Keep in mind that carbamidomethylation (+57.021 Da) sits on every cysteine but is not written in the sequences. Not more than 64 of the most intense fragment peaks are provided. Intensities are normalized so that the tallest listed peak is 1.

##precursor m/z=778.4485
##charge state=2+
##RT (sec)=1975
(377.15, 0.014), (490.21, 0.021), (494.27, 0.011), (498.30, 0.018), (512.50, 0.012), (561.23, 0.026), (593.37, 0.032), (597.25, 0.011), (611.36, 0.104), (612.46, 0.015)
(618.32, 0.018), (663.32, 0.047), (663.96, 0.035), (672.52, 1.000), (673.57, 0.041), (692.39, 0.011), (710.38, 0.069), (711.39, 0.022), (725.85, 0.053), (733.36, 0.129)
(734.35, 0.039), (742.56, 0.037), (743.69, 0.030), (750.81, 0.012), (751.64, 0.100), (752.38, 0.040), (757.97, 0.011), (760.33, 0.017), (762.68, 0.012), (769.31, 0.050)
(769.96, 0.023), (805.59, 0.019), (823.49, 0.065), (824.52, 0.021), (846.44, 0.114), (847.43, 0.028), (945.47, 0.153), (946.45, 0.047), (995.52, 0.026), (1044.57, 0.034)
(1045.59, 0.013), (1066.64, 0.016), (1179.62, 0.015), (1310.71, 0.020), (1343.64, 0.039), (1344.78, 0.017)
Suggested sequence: VIPTTVVIN[+0.9840]GALMAR - 98%
Mods: deamidation on N9 | Precursor error: +1.3 ppm | Explained intensity: 82% | Bond coverage: 10 of 14 | Protein's organism: Eubacterium limosum | Observed mass: 1554.882 Da
Labelled peaks:
- 377.15: y3
- 490.21: y4
- 494.27: b5-18
- 561.23: y5
- 593.37: b6-18
- 611.36: b6
- 612.46: b6 iso1
- 618.32: y6
- 663.32: y13-18^2
- 672.52: y13^2
- 692.39: b7-18
- 710.38: b7
- 711.39: b7 iso1
- 733.36: y7
- 734.35: y7 iso1
- 769.31: prec-18^2
- 823.49: b8
- 824.52: b8 iso1
- 846.44: y8
- 847.43: y8 iso1
- 945.47: y9
- 946.45: y9 iso1
- 995.52: b10
- 1044.57: y10
- 1045.59: y10 iso1
- 1179.62: b12
- 1310.71: b13
- 1343.64: y13
- 1344.78: y13 iso1

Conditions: Source species: Eubacterium limosum. Sample details: strain: ATCC 8486; genome: CP019962.1; material: cells; treatment: gamma-butyrobetaine as growth substrate; dose: 50 mM; medium: defined anaerobic low salt medium. Protease used: trypsin. The instrument used was Orbitrap Fusion. Low-resolution MS/MS; allow 0.5 m/z on fragment masses.